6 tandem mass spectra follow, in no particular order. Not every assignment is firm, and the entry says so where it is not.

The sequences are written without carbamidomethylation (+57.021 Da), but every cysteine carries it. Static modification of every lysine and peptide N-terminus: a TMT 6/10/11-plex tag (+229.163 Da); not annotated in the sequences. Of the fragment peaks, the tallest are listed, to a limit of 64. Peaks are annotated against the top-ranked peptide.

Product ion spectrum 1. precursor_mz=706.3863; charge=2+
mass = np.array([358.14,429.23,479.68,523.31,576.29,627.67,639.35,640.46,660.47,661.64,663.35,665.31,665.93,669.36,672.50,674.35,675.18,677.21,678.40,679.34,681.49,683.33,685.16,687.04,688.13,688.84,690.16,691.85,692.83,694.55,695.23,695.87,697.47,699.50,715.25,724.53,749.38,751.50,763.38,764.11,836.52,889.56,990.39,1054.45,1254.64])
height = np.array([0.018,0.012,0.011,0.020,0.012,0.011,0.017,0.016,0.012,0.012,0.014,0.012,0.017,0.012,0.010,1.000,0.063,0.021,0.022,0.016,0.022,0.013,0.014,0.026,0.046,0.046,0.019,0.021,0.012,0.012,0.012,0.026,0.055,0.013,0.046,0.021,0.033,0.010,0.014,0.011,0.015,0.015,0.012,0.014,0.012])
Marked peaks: none made
Candidate: unassigned
Neutral mass: 1410.758 Da

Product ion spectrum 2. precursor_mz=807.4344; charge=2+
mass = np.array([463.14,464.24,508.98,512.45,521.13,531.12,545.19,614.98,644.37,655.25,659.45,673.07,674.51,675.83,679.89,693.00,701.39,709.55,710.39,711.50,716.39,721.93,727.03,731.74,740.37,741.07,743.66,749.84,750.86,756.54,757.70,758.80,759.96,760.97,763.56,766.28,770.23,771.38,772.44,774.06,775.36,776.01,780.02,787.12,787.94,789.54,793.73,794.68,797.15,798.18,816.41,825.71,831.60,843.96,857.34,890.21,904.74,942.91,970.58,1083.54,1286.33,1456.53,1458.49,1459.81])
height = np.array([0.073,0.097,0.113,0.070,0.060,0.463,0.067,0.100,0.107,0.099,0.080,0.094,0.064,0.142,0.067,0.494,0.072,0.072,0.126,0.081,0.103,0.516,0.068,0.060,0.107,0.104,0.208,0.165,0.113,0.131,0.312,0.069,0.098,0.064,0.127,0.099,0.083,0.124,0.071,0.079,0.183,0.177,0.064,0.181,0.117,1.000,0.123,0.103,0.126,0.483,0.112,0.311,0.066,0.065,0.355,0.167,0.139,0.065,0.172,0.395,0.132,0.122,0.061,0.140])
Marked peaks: 463.14 = y2 +SK; 710.39 = y4 +SC; 857.34 = y5 +F; 970.58 = y6 +L; 1083.54 = y7 +L; 531.12 = b3 +EGD; 644.37 = b4 +L; 757.70 = b5 +L; 904.74 = b6 +F; 798.18 = p-18(2+); 758.80 = b5 M+1
Candidate: EGDLLFSCSK
ID confidence: 98%
Alternative assignments: -
Molecular formula: C65[13C]8H118N14[15N]2O22S
Bond coverage: 5 of 9
Species: Saccharomyces cerevisiae
Neutral mass: 1612.854 Da

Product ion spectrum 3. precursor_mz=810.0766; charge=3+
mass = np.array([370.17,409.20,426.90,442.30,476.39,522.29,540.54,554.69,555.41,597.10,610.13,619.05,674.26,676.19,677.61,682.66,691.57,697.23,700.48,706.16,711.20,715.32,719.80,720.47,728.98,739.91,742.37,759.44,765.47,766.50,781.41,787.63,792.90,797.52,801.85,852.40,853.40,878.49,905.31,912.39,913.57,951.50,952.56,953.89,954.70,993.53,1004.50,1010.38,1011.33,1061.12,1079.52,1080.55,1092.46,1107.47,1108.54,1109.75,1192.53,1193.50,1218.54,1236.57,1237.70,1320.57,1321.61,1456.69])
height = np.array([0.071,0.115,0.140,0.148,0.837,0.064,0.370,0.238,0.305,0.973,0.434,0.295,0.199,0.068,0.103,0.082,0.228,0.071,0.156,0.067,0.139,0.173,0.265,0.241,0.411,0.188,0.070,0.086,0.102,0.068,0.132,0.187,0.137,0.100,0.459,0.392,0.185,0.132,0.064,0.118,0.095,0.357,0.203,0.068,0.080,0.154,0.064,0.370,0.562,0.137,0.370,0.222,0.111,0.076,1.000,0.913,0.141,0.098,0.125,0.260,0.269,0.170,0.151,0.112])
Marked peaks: 409.20 = y3 +YAR; 522.29 = y4 +L; 765.47 = y6 +NE; 912.39 = y7 +F; 1108.54 = y9 +PV; 554.69 = y9(2+); 1236.57 = y10 +Q; 619.05 = y10(2+); 781.41 = b4; 852.40 = b5 +A; 951.50 = b6 +V; 476.39 = b6(2+); 1079.52 = b7 +Q; 1192.53 = b8 +I; 1320.57 = b9 +Q; 953.89 = b14(2+); 1010.38 = b15(2+) +L; 1092.46 = b16(2+) +Y; 993.53 = y8-18; 700.48 = b10-18(2+); 853.40 = b5 M+1; 952.56 = b6 M+1; 1080.55 = b7 M+1; 1193.50 = b8 M+1; 1321.61 = b9 M+1
Candidate: CFDEAVQIQPVFNELYAR
ID confidence: 99%
Alternative assignments: -
Molecular formula: C107[13C]4H167N26[15N]O32S
Bond coverage: 11 of 17
Species: Saccharomyces cerevisiae
Neutral mass: 2427.208 Da

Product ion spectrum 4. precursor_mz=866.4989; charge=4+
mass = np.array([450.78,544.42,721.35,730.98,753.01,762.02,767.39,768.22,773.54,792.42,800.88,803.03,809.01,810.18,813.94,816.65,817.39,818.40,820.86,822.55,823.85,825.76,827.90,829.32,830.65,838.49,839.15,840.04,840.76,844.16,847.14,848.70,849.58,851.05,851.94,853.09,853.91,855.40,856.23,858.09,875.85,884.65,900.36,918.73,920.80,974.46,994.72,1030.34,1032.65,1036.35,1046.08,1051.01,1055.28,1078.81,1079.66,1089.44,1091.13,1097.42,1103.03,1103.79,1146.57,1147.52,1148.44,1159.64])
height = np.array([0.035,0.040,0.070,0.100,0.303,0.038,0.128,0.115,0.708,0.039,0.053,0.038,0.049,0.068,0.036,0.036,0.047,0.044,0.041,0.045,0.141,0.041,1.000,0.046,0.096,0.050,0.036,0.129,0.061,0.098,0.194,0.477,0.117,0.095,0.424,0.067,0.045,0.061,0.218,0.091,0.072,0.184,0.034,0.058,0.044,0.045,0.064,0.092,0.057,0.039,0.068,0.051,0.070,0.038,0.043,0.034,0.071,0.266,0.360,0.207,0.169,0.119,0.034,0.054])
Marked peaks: 840.04 = y13(2+); 773.54 = y19(3+); 544.42 = b4; 817.39 = b6 +CI; 1146.57 = b9 +TLD; 847.14 = b20(3+); 848.70 = b14-18(2+); 1147.52 = b9 M+1
Candidate: AGGECITLDQLAVRAPKGQNTLILRGPR
ID confidence: 99%
Alternative assignments: -
Molecular formula: C144[13C]8H262N44[15N]2O43S
Bond coverage: 5 of 27
Neutral mass: 3461.966 Da

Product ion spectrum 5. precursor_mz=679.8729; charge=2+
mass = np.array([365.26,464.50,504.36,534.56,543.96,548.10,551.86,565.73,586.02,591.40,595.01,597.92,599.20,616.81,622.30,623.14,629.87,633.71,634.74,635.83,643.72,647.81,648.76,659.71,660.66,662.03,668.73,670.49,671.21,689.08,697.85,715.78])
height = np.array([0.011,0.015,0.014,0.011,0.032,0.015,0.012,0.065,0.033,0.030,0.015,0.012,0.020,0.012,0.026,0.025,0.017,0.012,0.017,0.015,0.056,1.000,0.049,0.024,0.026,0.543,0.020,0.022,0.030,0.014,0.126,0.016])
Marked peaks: none made
Candidate: not identified
Neutral mass: 1357.731 Da

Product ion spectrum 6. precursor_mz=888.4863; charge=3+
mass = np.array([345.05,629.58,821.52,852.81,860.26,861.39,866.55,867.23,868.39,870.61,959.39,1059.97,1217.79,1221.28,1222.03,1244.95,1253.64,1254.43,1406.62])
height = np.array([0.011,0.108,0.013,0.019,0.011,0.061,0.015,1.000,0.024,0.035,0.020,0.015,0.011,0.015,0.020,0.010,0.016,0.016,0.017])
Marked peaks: none made
Candidate: none found
Neutral mass: 2662.437 Da

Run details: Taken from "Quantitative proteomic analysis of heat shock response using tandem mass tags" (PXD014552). Source organism: Saccharomyces cerevisiae. Reduction (TCEP), alkylation (iodoacetamide), chloroform-methanol cleanup, trypsin digestion, Sep-Pak desalting, TMT 2-plex labelling, basic-pH C18 fractionation into super-fractions, nano-LC C18 on Orbitrap Fusion/Lumos with CID MS2 ion trap and SPS-HCD MS3 (multinotch). The fragment scans are low resolution (about ±0.5 m/z).